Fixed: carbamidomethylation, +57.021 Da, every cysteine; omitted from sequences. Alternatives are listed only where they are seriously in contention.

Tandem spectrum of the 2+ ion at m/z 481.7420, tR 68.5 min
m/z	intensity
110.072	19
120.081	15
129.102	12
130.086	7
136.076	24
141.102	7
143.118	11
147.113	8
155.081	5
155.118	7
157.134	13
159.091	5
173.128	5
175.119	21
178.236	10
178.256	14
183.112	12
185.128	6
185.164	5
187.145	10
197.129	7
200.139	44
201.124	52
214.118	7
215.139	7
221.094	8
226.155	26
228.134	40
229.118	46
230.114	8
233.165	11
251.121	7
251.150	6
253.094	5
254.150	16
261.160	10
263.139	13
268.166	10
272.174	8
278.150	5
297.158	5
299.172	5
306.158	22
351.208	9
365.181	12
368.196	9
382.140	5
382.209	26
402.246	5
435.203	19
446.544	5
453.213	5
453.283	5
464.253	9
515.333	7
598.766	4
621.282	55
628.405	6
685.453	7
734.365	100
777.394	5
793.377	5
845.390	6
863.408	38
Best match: VELWEMR
P(correct): 99%
PTMs: none | Elemental formula: C43H67N11O12S | Monoisotopic mass: 961.4691 Da | Error: +0.3 ppm | Matched intensity: 39% | Bond coverage: 6 of 6
Annotated peaks: 175.119 = y1, 306.158 = y2, 435.203 = y3, 621.282 = y4, 734.365 = y5, 863.408 = y6, 229.118 = b2, 845.390 = y6-H2O, 201.124 = a2, 159.091 = W immonium

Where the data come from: Source organism: Moorella thermoacetica ATCC 39073. Sample conditions: strain: ATCC 39073. enzyme=trypsin. Instrument used: Orbitrap Fusion Lumos. Fragmentation used: HCD.